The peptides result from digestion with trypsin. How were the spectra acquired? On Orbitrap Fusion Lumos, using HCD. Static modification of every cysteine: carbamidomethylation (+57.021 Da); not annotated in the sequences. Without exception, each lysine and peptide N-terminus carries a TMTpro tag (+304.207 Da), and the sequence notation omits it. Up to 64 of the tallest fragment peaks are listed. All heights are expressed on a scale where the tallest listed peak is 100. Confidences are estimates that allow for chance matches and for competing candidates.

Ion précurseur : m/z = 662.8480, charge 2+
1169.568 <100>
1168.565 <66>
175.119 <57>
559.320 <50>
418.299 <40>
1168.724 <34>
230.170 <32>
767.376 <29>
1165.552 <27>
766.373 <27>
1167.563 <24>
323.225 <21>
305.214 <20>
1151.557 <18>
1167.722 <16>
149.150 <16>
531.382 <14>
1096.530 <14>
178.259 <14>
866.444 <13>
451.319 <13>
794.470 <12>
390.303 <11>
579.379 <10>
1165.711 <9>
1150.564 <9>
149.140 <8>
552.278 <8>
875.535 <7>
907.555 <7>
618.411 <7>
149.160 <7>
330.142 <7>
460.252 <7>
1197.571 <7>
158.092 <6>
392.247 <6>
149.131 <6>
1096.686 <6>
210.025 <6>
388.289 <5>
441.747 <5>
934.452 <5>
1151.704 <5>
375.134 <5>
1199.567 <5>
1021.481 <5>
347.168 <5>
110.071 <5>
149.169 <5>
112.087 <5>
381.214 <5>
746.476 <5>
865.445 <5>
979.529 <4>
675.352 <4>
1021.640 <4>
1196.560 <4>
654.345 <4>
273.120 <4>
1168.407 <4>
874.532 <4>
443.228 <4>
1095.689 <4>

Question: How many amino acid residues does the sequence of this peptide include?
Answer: The peptide is 9 residues long.

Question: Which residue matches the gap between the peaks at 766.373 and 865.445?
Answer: The observed gap, 99.072, agrees with the residue mass of valine (V), 99.068.

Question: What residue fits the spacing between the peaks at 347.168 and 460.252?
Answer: For a gap of 113.084, the match is leucine or isoleucine (L/I), with residue mass 113.084.

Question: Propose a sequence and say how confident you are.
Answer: SCVDVLGDR
ID confidence: 99%
Could also be: -

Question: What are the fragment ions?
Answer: imm R-NH3 = 112.087, y1-NH3 = 158.092, y1 = 175.119, y2-NH3 = 273.120, whole tag = 305.214, y3-NH3 = 330.142, y3 = 347.168, int CVD = 375.134, b1 = 392.247, y4-NH3 = 443.228, y4 = 460.252, b2 = 552.278, y5 = 559.320, b4 = 766.373, b5 = 865.445

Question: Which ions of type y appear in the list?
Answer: y1, y3, y4 and y5.

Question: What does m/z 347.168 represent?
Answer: That peak, m/z 347.168, is y3: the last 3 residues (GDR), charge 1+.

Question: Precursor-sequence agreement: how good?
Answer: The deviation from the calculated m/z of 662.8461 is +2.8 ppm.

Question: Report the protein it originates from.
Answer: Complement component C9 (C9, P06683), residues 75 to 83.